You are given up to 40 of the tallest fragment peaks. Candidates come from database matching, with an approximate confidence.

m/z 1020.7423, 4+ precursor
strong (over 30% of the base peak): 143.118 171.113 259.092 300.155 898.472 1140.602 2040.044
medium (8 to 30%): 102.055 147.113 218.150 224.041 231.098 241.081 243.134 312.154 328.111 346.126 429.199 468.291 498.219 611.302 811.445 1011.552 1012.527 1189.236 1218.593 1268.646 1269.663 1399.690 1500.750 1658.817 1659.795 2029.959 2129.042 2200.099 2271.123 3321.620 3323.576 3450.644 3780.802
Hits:
1) GLEESIESIN(deam)QHTDGQAAAVEQISATMQEISGSAQHLAK | low, 55%
2) GLEESIESINQHTDGQAAAVEQ(deam)ISATMQEISGSAQHLAK | very low, 15%
3) GLEESIESINQHTDGQ(deam)AAAVEQISATMQEISGSAQHLAK | very low, 5%
4) GLEESIESINQ(deam)HTDGQAAAVEQISATMQEISGSAQHLAK | very low, 5%
Localization is not certain.
Protein match: Putative sensory transducer protein YfmS (yfmS, O06477); Position in protein: 239-277; Protein's organism: Bacillus subtilis; Neutral mass: 4078.940 Da
Interpreted peaks (best match): 102.055 [imm. E], 143.118 [a2+], 147.113 [y1+], 171.113 [b2+], 218.150 [y2+], 231.098 [internal EE-CO], 241.081 [internal EE-H2O], 243.134 [internal LE], 259.092 [internal EE], 300.155 [b3+], 328.111 [internal EES-H2O], 346.126 [internal EES], 429.199 [b4+], 468.291 [y4+], 498.219 [b5-H2O+], 611.302 [b6-H2O+], 811.445 [y8+], 898.472 [y9+], 1011.552 [y10+], 1140.602 [y11+], 1399.690 [y13+], 1500.750 [y14+], 1658.817 [y16+], 3780.802 [y36+]

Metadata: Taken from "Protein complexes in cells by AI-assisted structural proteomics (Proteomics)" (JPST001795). Taxonomy: Bacillus subtilis subsp. subtilis str. 168. The sample: strain: 168. The proteins had been digested by trypsin. Data were collected on Q Exactive.